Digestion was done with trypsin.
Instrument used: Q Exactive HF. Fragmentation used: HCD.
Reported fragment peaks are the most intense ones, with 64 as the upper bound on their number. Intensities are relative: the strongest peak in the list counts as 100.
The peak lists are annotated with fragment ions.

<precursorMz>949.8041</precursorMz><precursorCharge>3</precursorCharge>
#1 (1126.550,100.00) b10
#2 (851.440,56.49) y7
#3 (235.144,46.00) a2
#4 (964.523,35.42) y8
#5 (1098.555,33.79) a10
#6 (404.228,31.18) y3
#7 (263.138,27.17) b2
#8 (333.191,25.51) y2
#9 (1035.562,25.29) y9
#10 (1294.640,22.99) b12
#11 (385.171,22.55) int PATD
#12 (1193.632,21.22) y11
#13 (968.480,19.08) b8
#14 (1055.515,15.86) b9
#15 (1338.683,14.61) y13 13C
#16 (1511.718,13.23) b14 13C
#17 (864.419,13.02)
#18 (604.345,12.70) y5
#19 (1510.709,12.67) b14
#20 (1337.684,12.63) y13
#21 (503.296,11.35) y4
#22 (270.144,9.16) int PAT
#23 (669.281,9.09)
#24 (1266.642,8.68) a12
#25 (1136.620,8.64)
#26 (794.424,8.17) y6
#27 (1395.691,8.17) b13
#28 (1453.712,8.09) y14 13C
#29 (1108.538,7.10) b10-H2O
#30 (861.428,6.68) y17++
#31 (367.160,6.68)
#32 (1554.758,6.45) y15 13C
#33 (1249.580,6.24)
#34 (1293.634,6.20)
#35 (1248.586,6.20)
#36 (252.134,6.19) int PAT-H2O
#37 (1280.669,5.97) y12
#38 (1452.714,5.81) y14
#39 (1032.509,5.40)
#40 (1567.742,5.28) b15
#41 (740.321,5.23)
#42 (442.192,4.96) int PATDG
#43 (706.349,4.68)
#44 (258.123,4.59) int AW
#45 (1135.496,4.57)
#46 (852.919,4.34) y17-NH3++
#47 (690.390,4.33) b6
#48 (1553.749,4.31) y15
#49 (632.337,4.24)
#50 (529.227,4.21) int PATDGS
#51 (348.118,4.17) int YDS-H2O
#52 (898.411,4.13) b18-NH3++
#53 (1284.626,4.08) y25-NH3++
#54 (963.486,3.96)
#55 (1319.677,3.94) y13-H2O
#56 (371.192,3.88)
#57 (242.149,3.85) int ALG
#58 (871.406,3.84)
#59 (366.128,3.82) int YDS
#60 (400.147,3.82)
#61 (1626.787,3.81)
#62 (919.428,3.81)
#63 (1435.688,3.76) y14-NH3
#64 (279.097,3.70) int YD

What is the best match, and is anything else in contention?
YVLTGRYDSAPATDGSGTALGW(+3.99)TVAWK, 90%

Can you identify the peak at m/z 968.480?
m/z 968.480, ion b8, the first 8 residues (YVLTGRYD), charge 1+.